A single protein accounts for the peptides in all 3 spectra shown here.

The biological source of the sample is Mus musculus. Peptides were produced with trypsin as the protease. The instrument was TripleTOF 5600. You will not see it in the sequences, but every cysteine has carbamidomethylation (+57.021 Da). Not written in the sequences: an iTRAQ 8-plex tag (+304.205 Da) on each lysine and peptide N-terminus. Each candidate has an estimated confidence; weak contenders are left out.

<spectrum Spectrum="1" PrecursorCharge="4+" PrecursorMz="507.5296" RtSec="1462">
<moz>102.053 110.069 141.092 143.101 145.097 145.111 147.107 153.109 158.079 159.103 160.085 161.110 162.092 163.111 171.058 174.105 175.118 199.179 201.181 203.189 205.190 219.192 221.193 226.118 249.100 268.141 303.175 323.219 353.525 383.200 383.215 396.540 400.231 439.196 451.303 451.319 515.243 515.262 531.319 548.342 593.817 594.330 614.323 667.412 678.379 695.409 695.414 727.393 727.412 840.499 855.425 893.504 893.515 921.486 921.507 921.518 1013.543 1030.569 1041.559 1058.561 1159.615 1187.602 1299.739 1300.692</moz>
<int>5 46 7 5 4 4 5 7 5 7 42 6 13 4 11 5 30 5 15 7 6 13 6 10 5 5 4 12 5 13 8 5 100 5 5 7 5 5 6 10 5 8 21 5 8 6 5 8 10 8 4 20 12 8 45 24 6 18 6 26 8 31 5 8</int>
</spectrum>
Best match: SRFPEHELIVDPQR 0.99
Interpreted peaks:
175.118  y1
303.175  y2
400.231  y3
515.262  y4
614.323  y5
727.412  y6
840.499  y7
548.342  b2
695.414  b3
921.507  b5
1058.561  b6
353.525  b6+++
1187.602  b7
396.540  b7+++
1300.692  b8
383.200  y3-NH3
531.319  b2-NH3
678.379  b3-NH3
1041.559  b6-NH3
667.412  a3
893.515  a5
1030.569  a6
1159.615  a7
226.118  PQ internal
102.053  imm E
110.069  imm H

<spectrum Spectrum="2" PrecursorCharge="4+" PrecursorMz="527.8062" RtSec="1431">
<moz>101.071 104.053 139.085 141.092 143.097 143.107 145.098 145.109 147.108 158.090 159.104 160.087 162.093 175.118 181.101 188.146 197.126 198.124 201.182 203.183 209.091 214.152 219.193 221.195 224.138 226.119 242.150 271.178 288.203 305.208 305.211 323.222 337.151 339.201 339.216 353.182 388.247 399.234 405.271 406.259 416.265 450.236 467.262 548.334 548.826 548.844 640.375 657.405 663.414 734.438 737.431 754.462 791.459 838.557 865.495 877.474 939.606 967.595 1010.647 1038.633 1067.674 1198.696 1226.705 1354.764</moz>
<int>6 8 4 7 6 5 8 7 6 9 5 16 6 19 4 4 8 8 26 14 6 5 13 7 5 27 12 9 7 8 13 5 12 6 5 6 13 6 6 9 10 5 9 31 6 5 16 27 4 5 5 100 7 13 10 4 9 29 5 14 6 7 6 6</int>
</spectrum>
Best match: TKEAGMQPQLQIR 0.99
Interpreted peaks:
175.118  y1
288.203  y2
416.265  y3
657.405  y5
754.462  y6
406.259  b1
838.557  b2
967.595  b3
1038.633  b4
548.334  b5++
1226.705  b6
1354.764  b7
158.090  y1-NH3
271.178  y2-NH3
399.234  y3-NH3
640.375  y5-NH3
737.431  y6-NH3
865.495  y7-NH3
939.606  a3
1010.647  a4
198.124  QP-CO internal
226.119  QP internal
242.150  QL internal
339.201  PQL internal
467.262  QPQL internal
101.071  imm Q
104.053  imm M
305.211  tag ion

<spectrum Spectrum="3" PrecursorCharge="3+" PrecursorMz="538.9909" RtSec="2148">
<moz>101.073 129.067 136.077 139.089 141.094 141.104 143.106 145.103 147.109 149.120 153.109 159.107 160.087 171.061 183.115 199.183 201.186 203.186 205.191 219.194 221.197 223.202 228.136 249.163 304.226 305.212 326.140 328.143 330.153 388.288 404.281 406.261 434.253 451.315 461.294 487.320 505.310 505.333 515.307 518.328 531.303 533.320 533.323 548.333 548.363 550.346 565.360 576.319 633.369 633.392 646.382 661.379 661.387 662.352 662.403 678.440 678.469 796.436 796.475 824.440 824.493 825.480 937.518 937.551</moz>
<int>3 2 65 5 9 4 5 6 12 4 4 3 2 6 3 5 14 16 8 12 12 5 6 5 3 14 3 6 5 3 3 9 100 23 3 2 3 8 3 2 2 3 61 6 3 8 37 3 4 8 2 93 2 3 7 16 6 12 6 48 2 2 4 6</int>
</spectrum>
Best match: EVQYLLNK 0.99
Interpreted peaks:
451.315  y1
565.360  y2
678.440  y3
434.253  b1
533.323  b2
661.379  b3
824.440  b4
937.518  b5
548.333  y2-NH3
937.551  y5-NH3
515.307  b2-H2O
406.261  a1
533.320  parent-NH3+++
136.077  imm Y
305.212  tag ion

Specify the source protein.
Hypoxia up-regulated protein 1 (Hyou1, Q9JKR6).

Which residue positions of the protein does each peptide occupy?
SRFPEHELIVDPQR (118-131), TKEAGMQPQLQIR (250-262), EVQYLLNK (901-908).

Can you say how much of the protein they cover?
The peptides cover 35 of the 999 residues, i.e. 4%.